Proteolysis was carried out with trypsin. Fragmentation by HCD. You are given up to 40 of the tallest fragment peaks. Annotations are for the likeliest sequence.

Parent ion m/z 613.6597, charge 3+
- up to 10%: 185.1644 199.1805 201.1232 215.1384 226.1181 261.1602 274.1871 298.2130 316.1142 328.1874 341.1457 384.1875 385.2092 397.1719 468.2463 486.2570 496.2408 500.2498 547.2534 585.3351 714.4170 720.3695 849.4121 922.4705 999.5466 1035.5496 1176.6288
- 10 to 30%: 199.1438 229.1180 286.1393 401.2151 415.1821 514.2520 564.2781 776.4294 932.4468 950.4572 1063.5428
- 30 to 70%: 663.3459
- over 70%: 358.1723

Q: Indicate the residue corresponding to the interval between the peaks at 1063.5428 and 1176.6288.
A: Here the gap is 113.0860, a match for leucine or isoleucine (L/I) with its residue mass of 113.0841.

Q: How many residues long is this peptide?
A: A total of 15 residues.

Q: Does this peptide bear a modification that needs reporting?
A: Negative.

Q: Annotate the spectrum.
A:
401.22 y3 +PER
564.28 y4 +Y
663.35 y5 +V
776.43 y6 +L
720.37 b6
849.41 b7 +E
950.46 b8 +T
1063.54 b9 +L
1176.63 b10 +L
384.19 y3-NH3
547.25 y4-NH3
932.45 b8-H2O
1035.55 a9

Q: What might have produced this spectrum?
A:
  TFRDSIETLLVYPER (0.99)

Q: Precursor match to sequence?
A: From the calculated m/z, 613.6597, an error of -0.1 ppm follows.

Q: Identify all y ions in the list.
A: y3, y4, y5 and y6.

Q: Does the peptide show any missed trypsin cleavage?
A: 1 left uncut: after R3.

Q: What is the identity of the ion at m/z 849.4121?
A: At m/z 849.4121 the ion is b7, which denotes the first 7 residues (TFRDSIE), charge 1+.